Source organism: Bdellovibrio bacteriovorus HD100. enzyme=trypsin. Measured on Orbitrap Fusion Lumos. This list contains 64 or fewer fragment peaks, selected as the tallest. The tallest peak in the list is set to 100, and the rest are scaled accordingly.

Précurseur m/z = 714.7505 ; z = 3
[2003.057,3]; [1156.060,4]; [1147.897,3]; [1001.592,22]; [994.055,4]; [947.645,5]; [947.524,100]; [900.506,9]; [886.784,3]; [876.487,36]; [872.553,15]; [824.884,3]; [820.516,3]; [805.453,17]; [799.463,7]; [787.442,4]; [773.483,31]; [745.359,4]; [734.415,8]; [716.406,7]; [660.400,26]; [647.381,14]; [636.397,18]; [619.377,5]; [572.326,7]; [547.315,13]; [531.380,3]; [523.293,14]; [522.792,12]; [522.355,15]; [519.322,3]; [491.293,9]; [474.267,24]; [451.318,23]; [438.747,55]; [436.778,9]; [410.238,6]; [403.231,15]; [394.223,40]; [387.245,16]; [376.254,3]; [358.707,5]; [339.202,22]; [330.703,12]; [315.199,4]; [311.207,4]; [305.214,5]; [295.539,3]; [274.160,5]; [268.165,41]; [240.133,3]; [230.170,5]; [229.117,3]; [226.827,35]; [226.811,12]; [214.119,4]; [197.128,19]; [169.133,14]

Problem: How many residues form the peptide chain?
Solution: 13 residues.

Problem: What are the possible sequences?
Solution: [TMTpro]-NQILVELQTYNAK[TMTpro]
Estimated probability: 99%

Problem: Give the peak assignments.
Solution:
| m/z | ion |
|---|---|
| 305.214 | whole tag |
| 451.318 | y1 |
| 519.322 | a2 |
| 522.355 | y2 |
| 547.315 | b2 |
| 619.377 | y3-NH3 |
| 636.397 | y3 |
| 660.400 | b3 |
| 773.483 | b4 |
| 799.463 | y4 |
| 872.553 | b5 |
| 900.506 | y5 |
| 1001.592 | b6 |

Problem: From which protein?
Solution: Fimbrial assembly membrane protein (pilN, Q6MPI9), residues 72 to 84.

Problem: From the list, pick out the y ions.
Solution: y1, y2, y3, y4 and y5.